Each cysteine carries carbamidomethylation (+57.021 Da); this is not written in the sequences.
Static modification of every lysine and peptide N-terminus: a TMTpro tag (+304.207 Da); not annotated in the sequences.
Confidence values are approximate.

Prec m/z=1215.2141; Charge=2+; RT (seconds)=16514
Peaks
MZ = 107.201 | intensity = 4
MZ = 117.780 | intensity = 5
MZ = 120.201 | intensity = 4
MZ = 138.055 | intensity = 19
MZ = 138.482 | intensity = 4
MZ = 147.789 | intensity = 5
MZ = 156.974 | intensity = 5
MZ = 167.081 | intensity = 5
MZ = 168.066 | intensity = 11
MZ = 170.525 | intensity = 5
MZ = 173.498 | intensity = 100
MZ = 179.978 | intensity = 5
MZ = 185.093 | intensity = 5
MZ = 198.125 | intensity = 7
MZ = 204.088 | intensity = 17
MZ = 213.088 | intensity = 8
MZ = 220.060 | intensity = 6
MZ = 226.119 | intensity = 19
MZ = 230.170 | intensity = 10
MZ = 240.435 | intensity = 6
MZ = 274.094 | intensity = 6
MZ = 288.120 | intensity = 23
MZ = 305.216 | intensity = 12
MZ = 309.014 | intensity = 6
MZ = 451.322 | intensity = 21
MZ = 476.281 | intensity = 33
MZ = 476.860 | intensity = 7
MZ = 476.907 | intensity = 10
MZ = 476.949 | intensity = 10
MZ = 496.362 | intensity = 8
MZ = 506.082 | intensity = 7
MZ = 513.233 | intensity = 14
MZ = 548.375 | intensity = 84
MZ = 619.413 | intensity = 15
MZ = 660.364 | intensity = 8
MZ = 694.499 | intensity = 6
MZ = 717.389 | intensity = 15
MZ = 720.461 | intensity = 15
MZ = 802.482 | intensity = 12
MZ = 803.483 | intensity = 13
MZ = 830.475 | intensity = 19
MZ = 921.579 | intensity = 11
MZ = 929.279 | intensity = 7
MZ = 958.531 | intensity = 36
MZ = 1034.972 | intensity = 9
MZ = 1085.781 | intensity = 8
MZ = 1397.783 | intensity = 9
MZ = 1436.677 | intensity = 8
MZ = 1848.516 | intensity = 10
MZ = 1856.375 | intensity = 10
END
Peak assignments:
- tag ion, 305.216
- y_1, 451.322
- b_2, 476.281
- y_2, 548.375
- y_3, 619.413
- b_4, 660.364
- b_5, 717.389
- y_4, 720.461
- a_6, 802.482
- b_6, 830.475
- b_7, 958.531
Matches:
1. GNPSGIQPDLLISLTAPK (prob. 0.99)
Formula: C97[13C]14H187N23[15N]4O32 | Calculated mass: 2428.4187 Da | Precursor mass error: -2.1 ppm | Intensity explained: 39% | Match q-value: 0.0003 | From protein: NAD(P)H-hydrate epimerase (Naxe, Q8K4Z3) | Position in protein: 222-239 | Precursor neutral mass: 2428.414 Da | Residues whose order the peaks leave open: G1-N2, P3-S4, P8-L14

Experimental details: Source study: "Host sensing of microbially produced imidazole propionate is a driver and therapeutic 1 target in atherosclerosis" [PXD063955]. organism=Mus musculus. The enzyme used for digestion was trypsin. The instrument was Orbitrap Fusion, and the fragmentation method was HCD.